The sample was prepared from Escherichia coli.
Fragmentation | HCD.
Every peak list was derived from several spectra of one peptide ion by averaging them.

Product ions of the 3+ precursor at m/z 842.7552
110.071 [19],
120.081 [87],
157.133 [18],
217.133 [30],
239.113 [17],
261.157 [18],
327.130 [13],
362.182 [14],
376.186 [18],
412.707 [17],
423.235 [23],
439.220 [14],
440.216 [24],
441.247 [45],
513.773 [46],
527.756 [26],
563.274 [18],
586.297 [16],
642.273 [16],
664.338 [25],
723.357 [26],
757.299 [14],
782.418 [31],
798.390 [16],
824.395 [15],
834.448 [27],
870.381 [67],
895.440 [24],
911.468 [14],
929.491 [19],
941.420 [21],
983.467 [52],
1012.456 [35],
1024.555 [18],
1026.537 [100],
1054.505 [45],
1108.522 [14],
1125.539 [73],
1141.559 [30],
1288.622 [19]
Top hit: IPDNISDDLAAIFDPFGNAVHTAL (0.90)
PTMs: none
Matched intensity: 69%
Residues whose order the peaks leave open: I1-N4, I5-D8, G17-V20, H21-L24
Peak assignments: H immonium 110.071, F immonium 120.081, int(HT) 239.113, int(IF) 261.157, int(PDN) 327.130, int(IFD) 376.186, y4-H2O 423.235, b4 440.216, y4 441.247, y10++ 513.773, int(PFGNAV) 586.297, int(PDNISD) 642.273, y8 782.418, b8 870.381, y9-H2O 911.468, y9 929.491, b9 983.467, y10 1026.537, b10 1054.505, b11-NH3 1108.522, b11 1125.539, y11 1141.559, y12 1288.622